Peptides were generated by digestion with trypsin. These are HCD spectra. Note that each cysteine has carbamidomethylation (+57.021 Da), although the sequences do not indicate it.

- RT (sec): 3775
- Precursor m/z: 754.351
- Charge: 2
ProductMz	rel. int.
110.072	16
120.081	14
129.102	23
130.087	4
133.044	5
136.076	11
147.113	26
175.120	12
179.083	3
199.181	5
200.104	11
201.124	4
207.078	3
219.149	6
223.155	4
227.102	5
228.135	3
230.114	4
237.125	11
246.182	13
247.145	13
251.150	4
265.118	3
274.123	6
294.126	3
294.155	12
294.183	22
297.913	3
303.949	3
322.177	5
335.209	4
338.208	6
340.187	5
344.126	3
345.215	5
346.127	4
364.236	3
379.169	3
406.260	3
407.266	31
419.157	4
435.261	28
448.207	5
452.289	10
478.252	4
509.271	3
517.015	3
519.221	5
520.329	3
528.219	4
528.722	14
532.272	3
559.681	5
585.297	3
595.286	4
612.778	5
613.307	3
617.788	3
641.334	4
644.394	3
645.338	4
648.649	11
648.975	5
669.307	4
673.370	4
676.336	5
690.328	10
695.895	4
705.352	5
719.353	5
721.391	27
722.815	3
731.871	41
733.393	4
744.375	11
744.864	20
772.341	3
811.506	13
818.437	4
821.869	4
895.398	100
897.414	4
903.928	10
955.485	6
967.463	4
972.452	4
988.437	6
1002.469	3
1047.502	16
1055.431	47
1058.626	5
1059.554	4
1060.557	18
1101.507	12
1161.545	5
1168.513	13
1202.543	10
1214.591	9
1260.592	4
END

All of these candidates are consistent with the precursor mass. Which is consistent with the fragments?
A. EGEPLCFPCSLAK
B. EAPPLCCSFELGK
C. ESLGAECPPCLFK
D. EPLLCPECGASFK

EPLLCPECGASFK, labeled D. Matched b and y ions: 1 for A, 1 for B, 3 for C and 12 for D.

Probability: 99%
Identified fragments:
y1 +K 147.113
y2 +F 294.183
y5 +GAS 509.271
y6 +C 669.307
y8 +PE 895.398
y8 2+ 448.207
y9 +C 1055.431
y9 2+ 528.219
y10 +L 1168.513
b2 +EP 227.102
b3 +L 340.187
b5 +LC 613.307
y1-H2O 129.102
y1-NH3 130.087
y9-H2O 2+ 519.221
b3-H2O 322.177
b4-H2O 435.261
b5-H2O 595.286
immonium F 120.081
immonium C(cam) 133.044